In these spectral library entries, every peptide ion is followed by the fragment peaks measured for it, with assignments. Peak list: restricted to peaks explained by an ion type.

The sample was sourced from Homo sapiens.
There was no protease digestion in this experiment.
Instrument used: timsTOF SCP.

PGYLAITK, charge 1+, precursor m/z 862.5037
- 318.147 (22) = b3,
- 334.179 (3) = internal GYL,
- 361.246 (7) = y3,
- 403.239 (7) = a4,
- 405.219 (6) = internal GYLA,
- 431.231 (14) = b4,
- 432.285 (17) = y4,
- 474.271 (18) = a5,
- 502.268 (100) = b5,
- 545.371 (2) = y5,
- 587.360 (7) = a6,
- 615.350 (44) = b6,
- 688.397 (4) = a7,
- 716.402 (29) = b7,
- 844.489 (15) = p-H2O
Estimated confidence: 0.98